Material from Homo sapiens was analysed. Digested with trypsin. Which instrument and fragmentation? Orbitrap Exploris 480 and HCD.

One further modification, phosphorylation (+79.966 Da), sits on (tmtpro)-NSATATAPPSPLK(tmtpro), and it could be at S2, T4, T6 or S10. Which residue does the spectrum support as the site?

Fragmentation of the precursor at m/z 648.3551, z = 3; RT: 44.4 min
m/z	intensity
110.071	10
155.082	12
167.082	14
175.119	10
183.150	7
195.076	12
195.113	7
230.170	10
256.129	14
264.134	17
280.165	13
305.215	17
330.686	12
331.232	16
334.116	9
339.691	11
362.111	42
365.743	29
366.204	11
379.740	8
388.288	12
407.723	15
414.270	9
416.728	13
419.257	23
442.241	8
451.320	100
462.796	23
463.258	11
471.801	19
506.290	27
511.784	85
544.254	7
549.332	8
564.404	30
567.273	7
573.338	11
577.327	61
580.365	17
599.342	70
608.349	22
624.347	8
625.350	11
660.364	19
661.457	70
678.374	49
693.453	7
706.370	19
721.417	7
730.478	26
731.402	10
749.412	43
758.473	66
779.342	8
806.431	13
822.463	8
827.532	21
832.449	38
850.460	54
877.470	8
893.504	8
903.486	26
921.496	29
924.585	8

Evidence: y6²⁺ at 511.784, b6 at 850.460 and b7 at 921.496. Fits S10. Does not fit T6. ion(s): y6²⁺ at 511.784, b4 at 678.374 and b6 at 850.460 | fits: S10 | does not fit: T4. On the basis of y6²⁺ at 511.784, b3 at 577.327 and b6 at 850.460, the site that fits is S10, not S2. Modification site S10, peptide (tmtpro)-NSATATAPPS(ph)PLK(tmtpro).

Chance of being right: 0.99
Peaks accounted for:
- 195.113: internal-PP
- 305.215: tag ion
- 331.232: y3²⁺
- 362.111: internal-PPS(ph)
- 365.743: y4-H3PO4²⁺
- 414.270: y5-H3PO4²⁺
- 419.257: b1
- 451.320: y1
- 462.796: y6-H3PO4²⁺
- 463.258: y5²⁺
- 506.290: b2
- 511.784: y6²⁺
- 549.332: a3
- 564.404: y2
- 577.327: b3
- 660.364: b4-H2O
- 661.457: y3
- 678.374: b4
- 721.417: a5
- 730.478: y4-H3PO4
- 731.402: b5-H2O
- 749.412: b5
- 822.463: a6
- 827.532: y5-H3PO4
- 832.449: b6-H2O
- 850.460: b6
- 893.504: a7
- 903.486: b7-H2O
- 921.496: b7
- 924.585: y6-H3PO4